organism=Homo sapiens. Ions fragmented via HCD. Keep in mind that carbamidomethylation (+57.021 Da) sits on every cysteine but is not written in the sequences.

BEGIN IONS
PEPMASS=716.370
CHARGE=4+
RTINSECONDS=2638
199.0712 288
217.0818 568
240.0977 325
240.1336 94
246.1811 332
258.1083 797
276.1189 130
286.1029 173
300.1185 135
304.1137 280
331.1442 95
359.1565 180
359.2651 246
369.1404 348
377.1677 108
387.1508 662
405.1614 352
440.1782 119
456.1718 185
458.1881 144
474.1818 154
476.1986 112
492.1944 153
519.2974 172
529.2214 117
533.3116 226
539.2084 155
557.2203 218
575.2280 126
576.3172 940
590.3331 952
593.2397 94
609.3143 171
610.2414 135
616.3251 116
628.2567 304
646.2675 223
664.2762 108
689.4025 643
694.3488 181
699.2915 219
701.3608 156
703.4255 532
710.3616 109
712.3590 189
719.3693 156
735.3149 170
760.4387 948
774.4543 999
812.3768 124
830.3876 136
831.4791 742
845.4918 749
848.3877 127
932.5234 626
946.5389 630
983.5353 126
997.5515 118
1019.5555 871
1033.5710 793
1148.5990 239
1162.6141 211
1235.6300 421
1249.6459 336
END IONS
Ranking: {"[Acetyl]-KGPSVFPLAPCSRSTSESTAALGCLVK": "90%"}
Modified residues: acetylation on the N-terminus; Formula: C123H204N34O40S2; Monoisotopic mass: 2861.4416 Da; Bond coverage: 12 of 26; Stretches of unproven order: K1-R13, S14-T15, V26-K27
Fragment matches:
m/z 760.4387: y7
m/z 576.3172: y5
m/z 1019.5555: y10
m/z 258.1083: STS-H2O internal
m/z 831.4791: y8
m/z 689.4025: y6
m/z 932.5234: y9
m/z 1235.6300: y12
m/z 405.1614: STSE internal
m/z 246.1811: y2
m/z 304.1137: SES internal
m/z 359.2651: y3
m/z 1148.5990: y11
m/z 712.3590: y14^2+
m/z 286.1029: SES-H2O internal
m/z 519.2974: y4
m/z 609.3143: y12-H2O^2+
m/z 276.1189: STS internal
m/z 331.1442: LGC internal